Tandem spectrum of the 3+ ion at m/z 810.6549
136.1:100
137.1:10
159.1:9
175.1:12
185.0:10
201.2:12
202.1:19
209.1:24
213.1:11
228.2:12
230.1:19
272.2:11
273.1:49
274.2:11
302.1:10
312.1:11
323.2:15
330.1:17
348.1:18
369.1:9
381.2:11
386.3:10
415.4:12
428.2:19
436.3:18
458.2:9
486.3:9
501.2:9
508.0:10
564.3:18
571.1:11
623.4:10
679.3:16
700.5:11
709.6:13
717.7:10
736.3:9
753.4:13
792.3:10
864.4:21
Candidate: AHNLQDGQLS[Phospho]DTGDLGEDIAS[Phospho]N
Chance of being right: 65%
Alternative assignments: AHNLQDGQLSDT[Phospho]GDLGEDIAS[Phospho]N, 30%
From protein: Kinesin-like protein KIF21A (Kif21a, Q9QXL2) | Protein positions: 1651-1672 | Measured neutral mass: 2428.943 Da
Identified fragments (top candidate): 202.1 = y2-H3PO4; 209.1 = b2; 273.1 = y3-H3PO4; 323.2 = b3; 386.3 = y4-H3PO4; 436.3 = b4; 501.2 = y5-H3PO4; 564.3 = b5; 679.3 = b6; 700.5 = b13-H2O^2+; 709.6 = b13^2+; 717.7 = b14-H3PO4^2+; 736.3 = b7; 864.4 = b8

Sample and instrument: This one is from Mus musculus. Mass spectrometer used: Orbitrap Fusion Lumos. MS2 resolution: low (0.5 m/z tolerance).